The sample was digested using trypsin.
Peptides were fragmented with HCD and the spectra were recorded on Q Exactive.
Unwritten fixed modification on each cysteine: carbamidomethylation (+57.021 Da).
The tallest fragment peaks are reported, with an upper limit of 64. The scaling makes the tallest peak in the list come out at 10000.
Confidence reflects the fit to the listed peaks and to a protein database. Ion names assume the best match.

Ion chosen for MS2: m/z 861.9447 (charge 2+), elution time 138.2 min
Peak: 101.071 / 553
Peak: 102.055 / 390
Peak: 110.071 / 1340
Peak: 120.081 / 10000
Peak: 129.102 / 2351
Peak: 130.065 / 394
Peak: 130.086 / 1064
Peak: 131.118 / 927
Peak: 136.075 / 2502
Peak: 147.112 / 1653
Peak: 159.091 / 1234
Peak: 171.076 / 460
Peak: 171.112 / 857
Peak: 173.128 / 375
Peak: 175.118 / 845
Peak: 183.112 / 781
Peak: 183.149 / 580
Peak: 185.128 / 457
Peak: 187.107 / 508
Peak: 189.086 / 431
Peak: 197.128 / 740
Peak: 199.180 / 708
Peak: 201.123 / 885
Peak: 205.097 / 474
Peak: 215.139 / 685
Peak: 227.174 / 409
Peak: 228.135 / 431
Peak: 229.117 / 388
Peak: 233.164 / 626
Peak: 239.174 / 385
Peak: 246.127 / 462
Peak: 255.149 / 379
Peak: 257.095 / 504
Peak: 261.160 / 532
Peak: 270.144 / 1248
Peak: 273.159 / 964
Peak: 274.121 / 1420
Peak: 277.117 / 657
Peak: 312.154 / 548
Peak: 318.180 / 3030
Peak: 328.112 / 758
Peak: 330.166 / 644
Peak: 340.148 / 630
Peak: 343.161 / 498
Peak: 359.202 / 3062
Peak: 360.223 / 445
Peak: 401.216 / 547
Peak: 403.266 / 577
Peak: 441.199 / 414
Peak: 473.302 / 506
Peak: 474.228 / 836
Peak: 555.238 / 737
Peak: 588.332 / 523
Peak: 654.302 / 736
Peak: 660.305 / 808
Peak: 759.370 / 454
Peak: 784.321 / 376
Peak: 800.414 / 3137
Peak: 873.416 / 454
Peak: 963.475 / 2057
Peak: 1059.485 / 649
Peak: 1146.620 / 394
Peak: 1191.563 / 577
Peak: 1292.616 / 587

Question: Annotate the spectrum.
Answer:
  147.112 y1
  360.223 y3
  473.302 y4
  588.332 y5
  800.414 y7
  963.475 y8
  171.112 b2
  318.180 b3
  129.102 y1-H2O
  130.086 y1-NH3
  197.128 internal LT-H2O
  201.123 internal DI-CO
  205.097 internal GF
  215.139 internal LT
  228.135 internal LN
  229.117 internal DI
  233.164 internal FL-CO
  261.160 internal FL
  312.154 internal LTD-H2O
  328.112 internal PDD
  330.166 internal LTD
  343.161 internal DLN
  441.199 internal PDDL
  555.238 internal PDDLN
  654.302 internal PDDLNV
  120.081 immonium F
  136.075 immonium Y

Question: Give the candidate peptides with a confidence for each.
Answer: LGFLTDIYPDDLNVK
Assignment confidence: very high

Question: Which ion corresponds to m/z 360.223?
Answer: m/z 360.223 is identified as y3, representing the last 3 residues (NVK), charge 1+.

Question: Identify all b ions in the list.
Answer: b2 and b3.

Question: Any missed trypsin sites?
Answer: Missed cleavages: none.

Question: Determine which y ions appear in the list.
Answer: y1, y3, y4, y5, y7 and y8.